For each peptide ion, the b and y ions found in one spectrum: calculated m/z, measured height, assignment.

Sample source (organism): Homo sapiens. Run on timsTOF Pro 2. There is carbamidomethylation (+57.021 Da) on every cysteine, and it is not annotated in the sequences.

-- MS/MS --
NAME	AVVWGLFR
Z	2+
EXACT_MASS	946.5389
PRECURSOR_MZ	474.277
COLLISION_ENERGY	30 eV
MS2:
MZ:270.1812, rel:100, id:b3
MZ:435.2714, rel:100, id:y3
MZ:492.2929, rel:91, id:y4
MZ:456.2605, rel:75, id:b4
MZ:678.3722, rel:68, id:y5
MZ:777.4406, rel:55, id:y6

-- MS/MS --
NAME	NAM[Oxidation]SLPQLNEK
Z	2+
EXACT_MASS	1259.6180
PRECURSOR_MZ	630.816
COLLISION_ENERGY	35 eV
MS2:
MZ:871.4342, rel:100, id:b8
MZ:841.4778, rel:89, id:y7
MZ:333.1227, rel:81, id:b3
MZ:728.3937, rel:80, id:y6
MZ:631.3409, rel:73, id:y5
MZ:1075.5452, rel:70, id:y9
MZ:928.5098, rel:54, id:y8
MZ:1114.5198, rel:52, id:b10
MZ:503.2824, rel:48, id:y4

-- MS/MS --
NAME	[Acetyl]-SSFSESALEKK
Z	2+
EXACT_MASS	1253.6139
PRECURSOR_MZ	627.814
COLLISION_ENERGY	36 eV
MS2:
MZ:891.4782, rel:100, id:y8
MZ:675.4036, rel:59, id:y6
MZ:1038.5466, rel:50, id:y9
MZ:404.2504, rel:43, id:y3
MZ:588.3715, rel:43, id:y5
MZ:275.2078, rel:38, id:y2
MZ:804.4462, rel:36, id:y7
MZ:1125.5786, rel:31, id:y10
MZ:517.3344, rel:30, id:y4
MZ:451.1823, rel:29, id:b4
MZ:980.4207, rel:24, id:b9
MZ:364.1503, rel:23, id:b3
MZ:667.2570, rel:23, id:b6

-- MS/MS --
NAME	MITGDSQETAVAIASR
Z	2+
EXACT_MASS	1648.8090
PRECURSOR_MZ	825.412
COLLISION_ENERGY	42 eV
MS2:
MZ:1132.5957, rel:100, id:y11
MZ:262.1510, rel:65, id:y2
MZ:687.4148, rel:62, id:y7
MZ:605.2599, rel:52, id:b6
MZ:446.2722, rel:50, id:y4
MZ:862.3611, rel:50, id:b8
MZ:1034.4459, rel:48, id:b10
MZ:517.3093, rel:47, id:y5
MZ:616.3777, rel:47, id:y6
MZ:333.1881, rel:45, id:y3
MZ:917.5051, rel:45, id:y9
MZ:518.2279, rel:44, id:b5
MZ:245.1318, rel:42, id:b2
MZ:788.4625, rel:41, id:y8
MZ:733.3185, rel:40, id:b7
MZ:1304.6440, rel:38, id:y13
MZ:1045.5636, rel:36, id:y10
MZ:1405.6918, rel:33, id:y14
MZ:346.1795, rel:28, id:b3
MZ:1518.7759, rel:21, id:y15
MZ:1204.5514, rel:19, id:b12
MZ:963.4088, rel:18, id:b9
MZ:1133.5143, rel:13, id:b11
MZ:1317.6355, rel:13, id:b13

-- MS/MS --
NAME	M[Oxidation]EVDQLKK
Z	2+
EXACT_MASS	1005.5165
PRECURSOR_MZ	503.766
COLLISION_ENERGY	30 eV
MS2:
MZ:730.4457, rel:100, id:y6
MZ:376.1537, rel:34, id:b3
MZ:277.0853, rel:29, id:b2
MZ:631.3774, rel:28, id:y5
MZ:491.1806, rel:26, id:b4
MZ:388.2918, rel:23, id:y3
MZ:860.4182, rel:23, id:b7
MZ:732.3232, rel:23, id:b6
MZ:516.3504, rel:22, id:y4
MZ:859.4883, rel:15, id:y7
MZ:619.2392, rel:3, id:b5

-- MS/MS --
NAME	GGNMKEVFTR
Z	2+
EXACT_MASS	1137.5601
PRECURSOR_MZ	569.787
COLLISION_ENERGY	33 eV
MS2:
MZ:651.3461, rel:100, id:y5
MZ:229.0931, rel:99, id:b3
MZ:1024.5244, rel:44, id:y8
MZ:276.1666, rel:43, id:y2
MZ:360.1336, rel:39, id:b4
MZ:617.2712, rel:39, id:b6
MZ:716.3396, rel:38, id:b7
MZ:423.2350, rel:37, id:y3
MZ:779.4410, rel:35, id:y6
MZ:522.3035, rel:26, id:y4
MZ:964.4557, rel:24, id:b9
MZ:910.4815, rel:19, id:y7